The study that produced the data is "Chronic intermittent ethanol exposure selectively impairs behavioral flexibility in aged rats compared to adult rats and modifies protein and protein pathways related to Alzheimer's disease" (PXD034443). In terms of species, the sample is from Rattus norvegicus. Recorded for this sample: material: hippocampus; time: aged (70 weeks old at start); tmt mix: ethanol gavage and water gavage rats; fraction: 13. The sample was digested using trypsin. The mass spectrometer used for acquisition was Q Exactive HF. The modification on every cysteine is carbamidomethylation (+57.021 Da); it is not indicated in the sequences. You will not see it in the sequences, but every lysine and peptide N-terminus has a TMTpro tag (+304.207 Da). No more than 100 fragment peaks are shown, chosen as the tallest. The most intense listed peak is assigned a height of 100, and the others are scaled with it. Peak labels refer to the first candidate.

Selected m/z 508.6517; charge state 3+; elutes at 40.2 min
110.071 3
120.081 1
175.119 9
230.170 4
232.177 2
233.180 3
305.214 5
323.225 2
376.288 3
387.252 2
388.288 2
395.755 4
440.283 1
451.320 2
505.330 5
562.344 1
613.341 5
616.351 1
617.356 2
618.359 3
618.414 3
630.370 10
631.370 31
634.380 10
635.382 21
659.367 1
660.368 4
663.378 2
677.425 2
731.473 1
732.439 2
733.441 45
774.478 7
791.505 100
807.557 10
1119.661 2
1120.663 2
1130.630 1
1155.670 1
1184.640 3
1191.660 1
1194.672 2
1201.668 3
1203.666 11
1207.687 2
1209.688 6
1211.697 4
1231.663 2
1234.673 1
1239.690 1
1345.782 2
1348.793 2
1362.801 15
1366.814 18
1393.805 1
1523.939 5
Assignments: 175.119 is y1 | 791.505 is y4 | 1120.663 is y7 | 505.330 is b2 | 618.414 is b3 | 733.441 is b4 | 677.425 is y3-NH3 | 774.478 is y4-NH3 | 387.252 is y4-H2O²⁺ | 376.288 is a1 | 1523.939 is parent | 305.214 is whole tag
Interpretation: VTLDPSKR - 0.99
Modifications: only the fixed ones
Molecular formula: C55[13C]14H120N14[15N]4O19
Precursor mass error: +0.3 ppm
Matched intensity: 48%
Residues whose order the peaks leave open: P5-K7